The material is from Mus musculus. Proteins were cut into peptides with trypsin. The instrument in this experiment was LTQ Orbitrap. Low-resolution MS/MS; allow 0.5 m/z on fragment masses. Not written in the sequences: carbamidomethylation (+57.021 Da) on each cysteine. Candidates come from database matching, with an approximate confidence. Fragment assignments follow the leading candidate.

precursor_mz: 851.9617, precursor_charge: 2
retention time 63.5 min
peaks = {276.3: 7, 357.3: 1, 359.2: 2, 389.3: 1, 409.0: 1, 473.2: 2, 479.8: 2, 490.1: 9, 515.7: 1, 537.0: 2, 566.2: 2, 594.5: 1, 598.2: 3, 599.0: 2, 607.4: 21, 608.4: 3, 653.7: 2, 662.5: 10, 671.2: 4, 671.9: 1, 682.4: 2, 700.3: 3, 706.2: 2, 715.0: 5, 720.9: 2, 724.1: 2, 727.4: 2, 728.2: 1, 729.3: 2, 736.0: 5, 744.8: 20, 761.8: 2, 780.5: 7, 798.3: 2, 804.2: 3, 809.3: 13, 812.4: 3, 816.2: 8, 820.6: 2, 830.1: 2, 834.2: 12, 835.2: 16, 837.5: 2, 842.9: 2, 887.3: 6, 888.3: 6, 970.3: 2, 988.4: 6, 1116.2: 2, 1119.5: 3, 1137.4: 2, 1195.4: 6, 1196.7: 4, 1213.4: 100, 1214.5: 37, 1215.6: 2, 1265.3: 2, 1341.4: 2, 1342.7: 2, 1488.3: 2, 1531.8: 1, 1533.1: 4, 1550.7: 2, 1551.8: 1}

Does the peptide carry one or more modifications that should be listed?
Yes. Modification list: a heavy SILAC label on K15.

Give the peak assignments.
y6 729.3 | y8 +GT 887.3 | y9 +T 988.4 | y11 +PQ 1213.4 | y11^2 607.4 | y12 +Q 1341.4 | y12^2 671.2 | y13^2 +F 744.8 | b4 490.1 | b6 +PQ 715.0 | b7 +T 816.2 | b11 1265.3 | y7-H2O 812.4 | y9-H2O 970.3 | y11-H2O 1195.4 | y11-H2O^2 598.2 | b10-H2O 1119.5 | y12-H2O^2 or y12-NH3^2 662.5 | parent-H2O^2 842.9 | y11 iso1 1214.5

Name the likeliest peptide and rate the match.
1) TLFQPQTGTYQTLAK[+6.0201] [99%]

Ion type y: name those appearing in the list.
y6, y8, y9, y11, y12 and y13.

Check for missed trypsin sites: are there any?
Zero missed sites.

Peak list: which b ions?
b4, b6, b7 and b11.